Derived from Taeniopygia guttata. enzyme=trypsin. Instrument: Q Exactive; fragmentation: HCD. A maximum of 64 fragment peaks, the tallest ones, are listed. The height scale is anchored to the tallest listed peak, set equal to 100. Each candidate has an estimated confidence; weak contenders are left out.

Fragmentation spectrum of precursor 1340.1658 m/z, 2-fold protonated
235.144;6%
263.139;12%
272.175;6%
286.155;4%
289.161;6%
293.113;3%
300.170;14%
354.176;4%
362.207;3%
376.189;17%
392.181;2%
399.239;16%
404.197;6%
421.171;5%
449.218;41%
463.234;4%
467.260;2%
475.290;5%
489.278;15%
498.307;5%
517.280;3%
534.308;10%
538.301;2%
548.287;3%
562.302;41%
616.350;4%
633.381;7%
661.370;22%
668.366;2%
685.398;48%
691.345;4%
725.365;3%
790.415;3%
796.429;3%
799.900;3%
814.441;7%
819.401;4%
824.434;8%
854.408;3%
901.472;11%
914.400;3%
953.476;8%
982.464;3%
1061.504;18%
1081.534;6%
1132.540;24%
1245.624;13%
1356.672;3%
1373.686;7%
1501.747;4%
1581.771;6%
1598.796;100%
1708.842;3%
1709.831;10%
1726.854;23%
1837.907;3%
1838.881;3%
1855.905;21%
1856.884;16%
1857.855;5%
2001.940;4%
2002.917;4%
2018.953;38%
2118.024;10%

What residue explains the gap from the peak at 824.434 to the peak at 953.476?
The difference is 129.042, which corresponds to glutamate (E), residue mass 129.043.

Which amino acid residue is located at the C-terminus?
R, that is, arginine.

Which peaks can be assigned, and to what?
{"a2": 235.144, "b2": 263.139, "int(WL-CO)": 272.175, "int(VW)": 286.155, "y2": 289.161, "int(YE)": 293.113, "int(WL)": 300.170, "int(QPQ)": 354.176, "int(VYE)": 392.181, "int(VWL)": 399.239, "int(YEQ)": 421.171, "b3": 449.218, "int(PQQL)": 467.260, "y4": 489.278, "int(VWLV)": 498.307, "a4": 534.308, "int(PQQLA)": 538.301, "b4": 562.302, "b5": 661.370, "y6-NH3": 668.366, "y6": 685.398, "y7-H2O": 796.429, "y14(2+)": 799.900, "y7": 814.441, "b6": 824.434, "y8": 901.472, "b7": 953.476, "y9": 1061.504, "b8": 1081.534, "y10": 1132.540, "y11": 1245.624, "y12": 1373.686, "y13": 1501.747, "y14-NH3": 1581.771, "y14": 1598.796, "y15-H2O": 1708.842, "y15-NH3": 1709.831, "y15": 1726.854, "y16-NH3": 1838.881, "y16": 1855.905, "y17-NH3": 2001.940, "y17": 2018.953, "y18": 2118.024}

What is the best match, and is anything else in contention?
1. YVWLVYEQPQQLAC(+57.02)SEPVLSNR (99%)

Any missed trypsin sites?
None present.

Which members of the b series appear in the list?
b2, b3, b4, b5, b6, b7 and b8.

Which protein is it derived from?
Phosphatidylethanolamine-binding protein 1 (B5G191), residues 120 to 141; it is shared, with other genes numbering 3.

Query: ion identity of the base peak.
The peak at m/z 1598.796 is the ion y14, which here means the last 14 residues (PQQLACSEPVLSNR), charge 1+.